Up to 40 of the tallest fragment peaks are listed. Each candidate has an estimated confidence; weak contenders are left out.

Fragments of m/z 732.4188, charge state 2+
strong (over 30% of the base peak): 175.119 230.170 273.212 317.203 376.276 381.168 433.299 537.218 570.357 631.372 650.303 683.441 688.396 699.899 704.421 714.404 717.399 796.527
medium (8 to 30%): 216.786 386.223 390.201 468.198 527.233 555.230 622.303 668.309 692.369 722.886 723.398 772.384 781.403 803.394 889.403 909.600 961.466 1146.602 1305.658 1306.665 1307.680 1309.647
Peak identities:
m/z 570.357: y3+
m/z 230.170: intact tag
m/z 433.299: y2+
m/z 796.527: y5+
m/z 683.441: y4+
m/z 376.276: y1+
m/z 650.303: b4-H2O+
m/z 537.218: b3-H2O+
m/z 381.168: b1+
m/z 555.230: b3+
m/z 468.198: b2+
m/z 781.403: b5+
m/z 668.309: b4+
m/z 527.233: a3+
m/z 909.600: y6+
Matches:
1. [+229.1629]-C[+47.9847]SSILLHGK[+229.1629]: 90%
Modifications: a TMT 6/10/11-plex tag on the N-terminus, trioxidation on C1 and a TMT 6/10/11-plex tag on K9
Precursor error: +0.8 ppm
Matched intensity: 50%
Bonds covered: 8 of 8
Residues the ladder does not order: none

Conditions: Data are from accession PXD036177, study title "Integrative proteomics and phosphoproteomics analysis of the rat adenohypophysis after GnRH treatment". Sampled organism(s): Rattus norvegicus. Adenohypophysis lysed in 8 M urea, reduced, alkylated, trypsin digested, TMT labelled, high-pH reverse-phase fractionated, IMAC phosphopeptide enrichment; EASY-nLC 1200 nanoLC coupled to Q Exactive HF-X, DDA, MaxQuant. The sample: material: adenohypophysis; multiplexed conditions: negative control and GnRH (gonadorelin) treated. The digesting enzyme was trypsin. The technique used to fragment the peptides was HCD.